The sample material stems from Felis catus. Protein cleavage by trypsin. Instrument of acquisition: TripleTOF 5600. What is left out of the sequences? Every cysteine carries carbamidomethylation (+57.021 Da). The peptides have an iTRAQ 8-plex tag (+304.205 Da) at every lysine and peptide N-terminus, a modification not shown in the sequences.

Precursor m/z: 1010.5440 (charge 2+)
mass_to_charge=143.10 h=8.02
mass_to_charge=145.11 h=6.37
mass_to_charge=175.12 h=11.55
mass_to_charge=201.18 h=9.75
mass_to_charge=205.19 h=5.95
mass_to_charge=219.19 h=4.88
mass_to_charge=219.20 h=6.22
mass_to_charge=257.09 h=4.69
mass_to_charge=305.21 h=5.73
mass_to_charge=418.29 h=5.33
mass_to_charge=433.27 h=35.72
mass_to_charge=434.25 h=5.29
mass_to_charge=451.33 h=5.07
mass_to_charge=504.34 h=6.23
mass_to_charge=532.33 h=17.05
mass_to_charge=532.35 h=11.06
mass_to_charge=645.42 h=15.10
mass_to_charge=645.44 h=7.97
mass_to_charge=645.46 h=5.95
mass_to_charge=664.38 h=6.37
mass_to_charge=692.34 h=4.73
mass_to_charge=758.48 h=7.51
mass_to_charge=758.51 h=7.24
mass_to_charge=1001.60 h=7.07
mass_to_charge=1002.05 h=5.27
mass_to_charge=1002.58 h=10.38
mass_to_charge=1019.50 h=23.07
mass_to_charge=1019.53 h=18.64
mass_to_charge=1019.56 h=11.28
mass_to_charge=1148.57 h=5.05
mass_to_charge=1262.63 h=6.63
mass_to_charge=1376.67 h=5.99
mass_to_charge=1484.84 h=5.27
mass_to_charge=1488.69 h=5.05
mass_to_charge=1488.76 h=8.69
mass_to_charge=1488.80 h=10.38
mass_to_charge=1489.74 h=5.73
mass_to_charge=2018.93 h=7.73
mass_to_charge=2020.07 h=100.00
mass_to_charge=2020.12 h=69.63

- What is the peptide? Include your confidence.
  QVLLNEPEEAAALYR
Assignment confidence: confident

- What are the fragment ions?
  175.12 y1+ +R, 664.38 y6+, 1019.50 y9+ +PEE, 1148.57 y10+ +E, 1488.76 y13+ +LLN, 433.27 b1+ +Q, 532.35 b2+ +V, 645.42 b3+ +L, 758.51 b4+ +L, 1001.60 b6+ +NE, 504.34 a2+, 1002.05 prec-NH3++, 305.21 tag ion